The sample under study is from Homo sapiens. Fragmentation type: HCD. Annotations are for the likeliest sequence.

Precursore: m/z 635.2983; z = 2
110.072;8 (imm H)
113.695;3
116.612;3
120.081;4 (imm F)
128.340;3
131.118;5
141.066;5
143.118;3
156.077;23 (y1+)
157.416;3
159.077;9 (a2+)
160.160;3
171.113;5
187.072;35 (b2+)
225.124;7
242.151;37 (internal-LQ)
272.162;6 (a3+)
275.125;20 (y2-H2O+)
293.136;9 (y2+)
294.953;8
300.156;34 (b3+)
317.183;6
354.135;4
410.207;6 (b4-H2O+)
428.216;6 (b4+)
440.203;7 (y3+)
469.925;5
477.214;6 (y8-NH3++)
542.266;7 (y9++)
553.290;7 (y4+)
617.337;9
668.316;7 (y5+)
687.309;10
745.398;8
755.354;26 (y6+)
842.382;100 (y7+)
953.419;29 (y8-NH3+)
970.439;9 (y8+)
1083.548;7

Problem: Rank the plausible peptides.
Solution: {"GELQSSDLFHH": "99%"}

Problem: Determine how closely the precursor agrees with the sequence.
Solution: Against the calculated m/z of 635.2966, the error is +2.7 ppm.

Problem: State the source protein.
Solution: Procollagen-lysine,2-oxoglutarate 5-dioxygenase 1 (PLOD1, Q02809), residues 464 to 474.